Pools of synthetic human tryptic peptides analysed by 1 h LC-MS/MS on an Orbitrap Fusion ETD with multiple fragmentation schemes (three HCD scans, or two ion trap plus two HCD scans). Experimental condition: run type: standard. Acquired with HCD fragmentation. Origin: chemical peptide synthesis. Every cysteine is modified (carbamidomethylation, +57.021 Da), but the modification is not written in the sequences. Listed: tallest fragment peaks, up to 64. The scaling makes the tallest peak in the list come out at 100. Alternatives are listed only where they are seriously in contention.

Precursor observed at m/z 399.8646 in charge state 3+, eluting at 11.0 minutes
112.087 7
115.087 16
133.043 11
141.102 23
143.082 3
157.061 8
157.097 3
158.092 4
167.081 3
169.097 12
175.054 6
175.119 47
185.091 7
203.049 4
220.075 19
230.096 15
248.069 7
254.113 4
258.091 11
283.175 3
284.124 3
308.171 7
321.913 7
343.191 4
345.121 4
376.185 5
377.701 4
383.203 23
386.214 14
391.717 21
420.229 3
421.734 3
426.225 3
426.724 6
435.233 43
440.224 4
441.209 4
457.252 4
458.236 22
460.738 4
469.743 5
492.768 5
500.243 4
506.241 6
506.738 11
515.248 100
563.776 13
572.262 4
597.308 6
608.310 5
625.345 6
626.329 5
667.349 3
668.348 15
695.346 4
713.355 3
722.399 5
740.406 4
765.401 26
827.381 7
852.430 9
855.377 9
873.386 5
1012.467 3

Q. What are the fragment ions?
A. 175.119 (y1 +R); 458.236 (y4 +GPE); 343.191 (y6^2+ +AR); 391.717 (y7^2+ +P); 435.233 (y8^2+ +S); 515.248 (y9^2+ +C); 563.776 (y10^2+ +P); 376.185 (y10^3+); 169.097 (b2 +AP); 158.092 (y1-NH3); 383.203 (y3-H2O); 440.224 (y4-H2O); 441.209 (y4-NH3); 597.308 (y5-NH3); 668.348 (y6-NH3); 765.401 (y7-NH3); 852.430 (y8-NH3); 426.225 (y8-H2O^2+); 426.724 (y8-NH3^2+); 1012.467 (y9-NH3); 506.241 (y9-H2O^2+); 506.738 (y9-NH3^2+); 141.102 (a2); 157.097 (internal SP-CO); 167.081 (internal SP-H2O); 185.091 (internal SP); 220.075 (internal CS-CO); 230.096 (internal PC-CO); 248.069 (internal CS); 258.091 (internal PC); 284.124 (internal GPE); 345.121 (internal PCS); 608.310 (internal PARGPE); 112.087 (immonium R-NH3); 133.043 (immonium C(cam))

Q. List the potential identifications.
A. APCSPARGPER
P(correct): 0.99